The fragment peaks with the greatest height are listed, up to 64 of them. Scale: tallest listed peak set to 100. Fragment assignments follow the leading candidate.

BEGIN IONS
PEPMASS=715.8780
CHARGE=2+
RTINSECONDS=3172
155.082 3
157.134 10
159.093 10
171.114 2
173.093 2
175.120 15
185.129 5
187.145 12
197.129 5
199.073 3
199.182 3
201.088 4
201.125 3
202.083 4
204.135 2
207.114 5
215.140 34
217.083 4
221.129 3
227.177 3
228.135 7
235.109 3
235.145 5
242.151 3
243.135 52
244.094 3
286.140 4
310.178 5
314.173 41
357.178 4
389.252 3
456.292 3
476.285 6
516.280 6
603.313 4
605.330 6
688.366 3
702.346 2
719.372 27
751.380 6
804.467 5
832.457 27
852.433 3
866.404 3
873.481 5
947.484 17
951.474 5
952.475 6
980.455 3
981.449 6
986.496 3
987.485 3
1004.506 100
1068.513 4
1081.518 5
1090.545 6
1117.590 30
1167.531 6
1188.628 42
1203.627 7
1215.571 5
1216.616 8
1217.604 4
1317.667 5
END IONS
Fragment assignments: 1004.506 [y(9)], 243.135 [b(2)], 1188.628 [y(11)], 314.173 [b(3)], 215.140 [a(2)], 1117.590 [y(10)], 832.457 [y(7)], 719.372 [y(6)], 947.484 [y(8)], 175.120 [y(1)], 157.134 [internal AL-CO], 228.135 [internal IN], 476.285 [y(4)], 605.330 [y(5)], 185.129 [internal AL], 1317.667 [y(12)], 357.178 [internal INE], 201.088 [internal EA], 286.140 [internal LGD], 217.083 [internal ES], 199.073 [internal ES-H2O], 242.151 [internal ALG], 389.252 [y(3)], 987.485 [y(9)-NH3], 244.094 [internal NE], 986.496 [y(9)-H2O], 702.346 [y(6)-NH3], 173.093 [internal EA-CO], 171.114 [internal LG]
Match: LEALGDINESTLR (very strong, 99%)
Modifications: none | Formula: C60H103N17O23 | Monoisotopic mass: 1429.7413 Da | Error: +0.1 ppm | Share of listed intensity explained: 74% | Bond coverage: 11 of 12 | Observed mass: 1429.741 Da

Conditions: Digest: trypsin. The mass spectrometer used was Orbitrap Fusion, with HCD as the fragmentation method.